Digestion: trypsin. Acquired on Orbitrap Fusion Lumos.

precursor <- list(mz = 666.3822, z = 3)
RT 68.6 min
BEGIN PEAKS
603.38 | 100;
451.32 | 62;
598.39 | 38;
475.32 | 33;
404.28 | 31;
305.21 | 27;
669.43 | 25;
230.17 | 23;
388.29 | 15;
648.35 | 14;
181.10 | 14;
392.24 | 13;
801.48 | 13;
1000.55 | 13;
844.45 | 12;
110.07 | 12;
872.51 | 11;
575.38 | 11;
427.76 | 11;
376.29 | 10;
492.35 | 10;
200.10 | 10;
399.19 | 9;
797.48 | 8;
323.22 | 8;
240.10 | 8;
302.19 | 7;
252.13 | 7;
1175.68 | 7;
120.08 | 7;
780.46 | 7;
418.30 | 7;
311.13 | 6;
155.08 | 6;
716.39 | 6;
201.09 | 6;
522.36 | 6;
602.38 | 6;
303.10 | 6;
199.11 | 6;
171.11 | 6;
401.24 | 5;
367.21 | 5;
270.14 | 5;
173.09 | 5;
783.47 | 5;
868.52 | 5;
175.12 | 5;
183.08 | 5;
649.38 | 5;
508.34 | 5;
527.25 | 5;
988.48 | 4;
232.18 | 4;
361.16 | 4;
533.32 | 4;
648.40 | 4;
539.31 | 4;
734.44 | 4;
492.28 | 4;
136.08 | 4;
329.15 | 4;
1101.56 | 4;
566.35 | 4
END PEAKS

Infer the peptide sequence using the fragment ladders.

The 3+ precursor ion, m/z 666.3822, has neutral mass 1996.125 Da.

With water plus a proton (19.018) as the starting point, the y ladder from the C-terminus reads:
y1 451.32: +432.30 = K(+304.21)
y2 598.39: +147.07 = F
y3 669.43: +71.04 = A
y4 797.48: +128.05 = Q
y5 868.52: +71.04 = A
Taking the last y ion from MH+ leaves 1128.61 = residues left unassigned

The b ladder begins at 1.007 (a proton) and is read from the N-terminus:
b1 404.28: +403.27 = V with the terminal +304.21
b2 475.32: +71.04 = A
b3 603.38: +128.06 = Q
b5 801.48: +198.10 = a mass that would fit P + T
b6 872.51: +71.03 = A

The complement of y 868.52 lies 257.11 from b 872.51: a mass that would fit A + W, or E + Q

Partial sequence: (tmtpro)-VAQ[198.10]A[257.11]AQAFK(tmtpro).

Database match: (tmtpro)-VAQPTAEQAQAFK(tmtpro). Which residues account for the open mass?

198.10: PT, 198.100 by calculation
257.11: EQ, 257.101 by calculation
Whole peptide: calculated 1996.124 Da, measured 1996.125.

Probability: 0.99
Labelled peaks:
ion	m/z
imm F	120.08
int(TA-H2O)	155.08
int(PT-CO)	171.11
int(TA)	173.09
int(PT-H2O)	181.10
int(AE-H2O)	183.08
int(PT)	199.11
int(AQ)	200.10
int(AE)	201.09
tag ion	305.21
int(AEQ-H2O)	311.13
int(AEQ)	329.15
a1	376.29
int(PTAE)	399.19
b1	404.28
y1	451.32
b2	475.32
int(PTAEQ)	527.25
a3	575.38
y2	598.39
b3	603.38
y3	669.43
y4-NH3	780.46
b5-H2O	783.47
y4	797.48
b5	801.48
y5	868.52
b6	872.51